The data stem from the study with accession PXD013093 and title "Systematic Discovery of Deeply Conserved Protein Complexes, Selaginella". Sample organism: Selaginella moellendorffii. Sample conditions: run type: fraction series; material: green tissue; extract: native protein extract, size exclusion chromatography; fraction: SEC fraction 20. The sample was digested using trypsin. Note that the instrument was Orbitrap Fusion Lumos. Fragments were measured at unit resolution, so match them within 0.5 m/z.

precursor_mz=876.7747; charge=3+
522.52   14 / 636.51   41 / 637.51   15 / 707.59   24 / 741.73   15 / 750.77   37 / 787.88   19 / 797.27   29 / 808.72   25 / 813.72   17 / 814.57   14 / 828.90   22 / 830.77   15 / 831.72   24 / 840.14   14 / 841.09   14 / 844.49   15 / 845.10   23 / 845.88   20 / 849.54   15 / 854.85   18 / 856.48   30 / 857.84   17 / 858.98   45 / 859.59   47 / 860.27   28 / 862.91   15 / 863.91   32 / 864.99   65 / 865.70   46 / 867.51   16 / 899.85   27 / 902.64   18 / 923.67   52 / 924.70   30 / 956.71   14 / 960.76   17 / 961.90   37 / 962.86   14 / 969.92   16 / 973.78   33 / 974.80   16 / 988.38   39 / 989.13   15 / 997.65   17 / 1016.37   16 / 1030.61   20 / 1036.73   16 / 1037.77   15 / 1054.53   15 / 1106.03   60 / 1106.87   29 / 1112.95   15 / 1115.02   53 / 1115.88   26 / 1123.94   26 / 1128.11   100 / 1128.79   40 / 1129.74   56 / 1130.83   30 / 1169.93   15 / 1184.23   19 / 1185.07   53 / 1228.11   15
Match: ANNTPYGLAAGVFTQSLDTANFLSR, confident
Mods: none; Elemental formula: C116H178N32O38; Precursor mass error: +1.6 ppm; Bonds covered: 13 of 24; From protein: Aldehyde dehydrogenase domain-containing protein (SELMODRAFT_234195, D8SIT6); Order not fixed by the main ion series: A1-T4, P5-L8, F13-S16, F22-L23, S24-R25
Peak labels: 522.52 (y4); 636.51 (y5); 707.59 (y6); 808.72 (y7); 923.67 (y8); 1036.73 (y9); 750.77 (y13++); 828.90 (y15++); 863.91 (y16++); 899.85 (y17++); 1115.02 (y21++); 831.72 (b8); 902.64 (b9); 973.78 (b10); 1030.61 (b11); 1129.74 (b12); 797.27 (b16++); 961.90 (b19++); 1184.23 (b23++); 988.38 (b20-H2O++); 637.51 (y5 iso1); 924.70 (y8 iso1); 974.80 (b10 iso1); 1130.83 (b12 iso1)